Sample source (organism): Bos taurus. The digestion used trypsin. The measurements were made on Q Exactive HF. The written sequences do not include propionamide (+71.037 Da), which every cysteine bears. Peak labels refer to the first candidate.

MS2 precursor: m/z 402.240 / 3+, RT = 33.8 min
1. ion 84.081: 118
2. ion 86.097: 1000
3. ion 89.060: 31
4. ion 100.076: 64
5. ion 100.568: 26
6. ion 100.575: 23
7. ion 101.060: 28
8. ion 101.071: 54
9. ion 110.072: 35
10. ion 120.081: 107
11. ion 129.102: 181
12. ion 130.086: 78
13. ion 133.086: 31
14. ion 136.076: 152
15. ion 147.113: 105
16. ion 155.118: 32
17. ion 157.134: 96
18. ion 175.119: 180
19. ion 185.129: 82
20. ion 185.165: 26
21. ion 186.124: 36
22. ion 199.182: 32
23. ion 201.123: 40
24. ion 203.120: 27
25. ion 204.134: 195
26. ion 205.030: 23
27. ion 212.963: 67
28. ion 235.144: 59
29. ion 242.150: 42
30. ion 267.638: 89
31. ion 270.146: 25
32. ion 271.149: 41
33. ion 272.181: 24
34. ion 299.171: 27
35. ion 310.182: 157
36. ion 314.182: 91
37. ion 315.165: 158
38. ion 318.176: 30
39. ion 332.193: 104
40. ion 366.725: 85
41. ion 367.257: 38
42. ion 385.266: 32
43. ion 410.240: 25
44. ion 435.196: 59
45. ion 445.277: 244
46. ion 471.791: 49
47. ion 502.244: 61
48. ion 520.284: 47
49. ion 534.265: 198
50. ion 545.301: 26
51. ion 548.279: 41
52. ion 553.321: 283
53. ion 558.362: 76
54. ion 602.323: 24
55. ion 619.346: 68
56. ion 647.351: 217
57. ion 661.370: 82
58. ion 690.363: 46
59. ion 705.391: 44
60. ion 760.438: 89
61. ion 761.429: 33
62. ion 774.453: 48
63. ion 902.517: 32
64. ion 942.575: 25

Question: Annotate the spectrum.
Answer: 147.113 (y1 +K) | 204.134 (y2 +G) | 332.193 (y3 +Q) | 445.277 (y4 +I) | 558.362 (y5 +L) | 942.575 (y8 +RDI) | 471.791 (y8^2) | 553.321 (y9^2 +Y) | 534.265 (b4) | 267.638 (b4^2) | 647.351 (b5 +I) | 760.438 (b6 +L) | 129.102 (y1-18) | 130.086 (y1-17) | 186.124 (y2-18) | 314.182 (y3-18) | 315.165 (y3-17) | 235.144 (a2) | 242.150 (int IQ) | 299.171 (int IQG) | 435.196 (int YRD) | 548.279 (int YRDI) | 84.081 (imm. K-17) | 86.097 (imm. L/I) | 101.071 (imm. Q) | 136.076 (imm. Y)

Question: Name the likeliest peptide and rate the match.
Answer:
* VYRDILIQGK	99%